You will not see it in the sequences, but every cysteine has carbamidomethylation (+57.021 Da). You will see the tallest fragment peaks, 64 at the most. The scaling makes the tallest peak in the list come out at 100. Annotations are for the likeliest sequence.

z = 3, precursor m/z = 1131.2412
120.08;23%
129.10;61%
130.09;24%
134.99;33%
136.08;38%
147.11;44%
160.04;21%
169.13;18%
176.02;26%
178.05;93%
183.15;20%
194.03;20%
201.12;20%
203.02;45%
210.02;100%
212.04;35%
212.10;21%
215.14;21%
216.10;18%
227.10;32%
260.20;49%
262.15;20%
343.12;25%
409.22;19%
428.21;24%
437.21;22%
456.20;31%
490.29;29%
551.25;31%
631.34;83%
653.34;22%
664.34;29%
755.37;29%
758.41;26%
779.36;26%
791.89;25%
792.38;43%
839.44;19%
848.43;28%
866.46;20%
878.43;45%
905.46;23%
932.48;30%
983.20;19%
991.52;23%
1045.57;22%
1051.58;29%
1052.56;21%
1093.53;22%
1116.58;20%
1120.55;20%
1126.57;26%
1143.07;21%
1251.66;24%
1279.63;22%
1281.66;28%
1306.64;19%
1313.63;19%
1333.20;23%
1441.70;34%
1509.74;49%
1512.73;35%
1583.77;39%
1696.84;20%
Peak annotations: y(1)+ 147.11; y(2)+ 260.20; y(4)+ 490.29; y(5)+ 653.34; y(7)+ 866.46; y(9)+ 1051.58; y(11)+ 1281.66; y(12)+ 1441.70; y(13)+ 1512.73; y(14)+ 1583.77; y(14)++ 792.38; y(15)+ 1696.84; y(16)++ 905.46; y(22)++ 1251.66; y(23)++ 1333.20; b(15)++ 791.89; b(16)++ 848.43; y(1)-H2O+ 129.10; y(1)-NH3+ 130.09; b(16)-H2O++ 839.44; Imm-Y 136.08
What it could be:
1. GDESGPLAYHITLVELLAACTEGKNVYTEIK (confidence 0.99)
Formula: C150H239N37O50S
Intensity explained: 34%
Bonds covered: 14 of 30
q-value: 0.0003
Taxon: Mus musculus
Observed mass: 3390.702 Da

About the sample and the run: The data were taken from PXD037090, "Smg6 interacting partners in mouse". The analysed material came from Mus musculus. The protein sample was treated with trypsin for digestion. MS/MS on LTQ Orbitrap Elite, fragmentation by HCD.